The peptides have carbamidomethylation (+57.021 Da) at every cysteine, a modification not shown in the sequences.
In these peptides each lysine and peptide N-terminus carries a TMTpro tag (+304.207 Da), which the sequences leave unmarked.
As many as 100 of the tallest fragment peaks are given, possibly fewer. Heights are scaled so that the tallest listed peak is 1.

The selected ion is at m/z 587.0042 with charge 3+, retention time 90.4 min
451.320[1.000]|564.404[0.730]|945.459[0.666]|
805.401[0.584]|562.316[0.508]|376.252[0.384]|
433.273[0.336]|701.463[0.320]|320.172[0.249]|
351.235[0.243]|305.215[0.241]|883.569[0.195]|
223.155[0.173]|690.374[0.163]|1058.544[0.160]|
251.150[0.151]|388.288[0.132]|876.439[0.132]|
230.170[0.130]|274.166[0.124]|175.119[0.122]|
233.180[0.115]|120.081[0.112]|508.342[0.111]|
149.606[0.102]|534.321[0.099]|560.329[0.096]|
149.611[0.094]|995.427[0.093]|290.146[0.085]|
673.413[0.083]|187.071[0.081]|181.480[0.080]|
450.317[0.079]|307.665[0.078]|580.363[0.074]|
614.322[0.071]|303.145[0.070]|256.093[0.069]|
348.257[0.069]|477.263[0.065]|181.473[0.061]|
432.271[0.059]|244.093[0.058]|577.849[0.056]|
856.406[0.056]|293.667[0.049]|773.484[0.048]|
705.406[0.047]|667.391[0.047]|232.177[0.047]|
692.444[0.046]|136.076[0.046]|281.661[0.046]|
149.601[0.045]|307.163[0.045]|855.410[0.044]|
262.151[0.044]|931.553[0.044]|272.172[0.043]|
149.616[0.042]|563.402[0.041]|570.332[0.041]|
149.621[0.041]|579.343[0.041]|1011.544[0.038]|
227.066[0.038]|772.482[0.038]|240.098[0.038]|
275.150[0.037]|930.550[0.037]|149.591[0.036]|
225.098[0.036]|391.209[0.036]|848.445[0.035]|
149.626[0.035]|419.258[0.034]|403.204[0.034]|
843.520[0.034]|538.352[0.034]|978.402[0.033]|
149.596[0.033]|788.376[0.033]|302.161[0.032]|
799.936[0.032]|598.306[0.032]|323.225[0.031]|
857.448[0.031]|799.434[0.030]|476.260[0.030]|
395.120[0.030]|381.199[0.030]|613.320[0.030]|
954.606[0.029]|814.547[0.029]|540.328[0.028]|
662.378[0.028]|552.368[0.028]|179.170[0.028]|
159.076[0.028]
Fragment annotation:
mz,ion
451.320,y1 +K
564.404,y2 +L
701.463,y3 +H
351.235,y3^2
814.547,y4 +I
883.569,y5 +S(-h2o)
954.606,y6 +A
376.252,b1 +A
433.273,b2 +G
562.316,b3 +E
690.374,b4 +Q
805.401,b5 +D
876.439,b6 +A
945.459,b7 +S(-h2o)
1058.544,b8 +I
598.306,b9^2 +H
788.376,b5-NH3
348.257,a1
534.321,a3
662.378,a4
848.445,a6
159.076,internal GE-CO
187.071,internal GE
223.155,internal IH-CO
244.093,internal QD
251.150,internal IH
256.093,internal DAS(-h2o)
302.161,internal S(-h2o)IH-H2O
320.172,internal S(-h2o)IH
391.209,internal AS(-h2o)IH
305.215,intact tag
Proposed sequence: AGEQDAS(-h2o)IHLK [probable, 90%]
Formula: C65[13C]14H129N17[15N]4O23
Precursor error: -0.8 ppm
Bond coverage: 10 of 10
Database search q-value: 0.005
Species: Mus musculus
Observed mass: 1757.991 Da

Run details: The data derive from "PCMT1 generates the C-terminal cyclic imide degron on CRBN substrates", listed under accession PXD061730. Species in the dataset: Homo sapiens and Mus musculus. Recorded for this sample: run type: fraction series; material: hippocampus; tmt channels: wild type and Crbn knockout mice (4 each); fraction: 14. Digestion was done with trypsin. The fragmentation method was HCD, and the measurements were made on Orbitrap Eclipse.